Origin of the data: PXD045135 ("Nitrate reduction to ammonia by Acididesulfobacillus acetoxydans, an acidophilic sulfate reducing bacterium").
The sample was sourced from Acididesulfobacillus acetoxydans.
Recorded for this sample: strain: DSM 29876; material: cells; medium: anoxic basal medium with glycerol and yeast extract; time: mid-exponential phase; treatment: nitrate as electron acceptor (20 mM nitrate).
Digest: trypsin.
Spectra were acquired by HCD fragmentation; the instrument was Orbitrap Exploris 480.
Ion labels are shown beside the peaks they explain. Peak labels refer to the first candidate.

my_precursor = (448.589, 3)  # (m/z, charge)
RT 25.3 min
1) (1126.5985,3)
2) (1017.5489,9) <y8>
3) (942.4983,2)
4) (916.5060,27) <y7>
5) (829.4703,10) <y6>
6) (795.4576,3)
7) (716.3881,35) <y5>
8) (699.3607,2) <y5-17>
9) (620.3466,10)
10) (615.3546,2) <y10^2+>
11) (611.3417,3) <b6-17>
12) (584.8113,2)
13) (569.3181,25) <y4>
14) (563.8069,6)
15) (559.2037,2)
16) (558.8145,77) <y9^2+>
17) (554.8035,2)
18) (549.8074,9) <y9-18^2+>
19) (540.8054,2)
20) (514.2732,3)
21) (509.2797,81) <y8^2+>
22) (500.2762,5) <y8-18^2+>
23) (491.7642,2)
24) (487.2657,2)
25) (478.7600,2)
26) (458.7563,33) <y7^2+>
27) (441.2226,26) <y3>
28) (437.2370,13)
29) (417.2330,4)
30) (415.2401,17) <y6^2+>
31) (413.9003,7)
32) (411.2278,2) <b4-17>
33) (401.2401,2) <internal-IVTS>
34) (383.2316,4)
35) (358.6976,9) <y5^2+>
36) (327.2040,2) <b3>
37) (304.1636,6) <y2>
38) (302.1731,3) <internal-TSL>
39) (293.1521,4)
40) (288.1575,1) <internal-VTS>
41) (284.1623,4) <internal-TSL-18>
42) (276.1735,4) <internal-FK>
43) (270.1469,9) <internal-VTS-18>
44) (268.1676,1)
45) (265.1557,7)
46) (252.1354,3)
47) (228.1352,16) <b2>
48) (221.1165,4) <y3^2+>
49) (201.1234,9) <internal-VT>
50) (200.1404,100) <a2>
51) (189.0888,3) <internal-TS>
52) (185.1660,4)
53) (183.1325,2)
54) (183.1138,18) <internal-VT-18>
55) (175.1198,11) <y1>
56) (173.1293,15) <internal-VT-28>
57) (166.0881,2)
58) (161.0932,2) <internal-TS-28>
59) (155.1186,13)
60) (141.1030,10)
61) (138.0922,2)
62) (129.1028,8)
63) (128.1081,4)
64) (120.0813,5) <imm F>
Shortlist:
* NIVTSLFKHER	confident
Chemical formula: C60H98N18O17; Monoisotopic mass: 1342.7357 Da; Matched intensity: 82%; From protein: Large ribosomal subunit protein bL17 (rplQ, A0A8S0W6V1); Residues: 19-29; Observed mass: 1342.745 Da; Order not fixed by the main ion series: none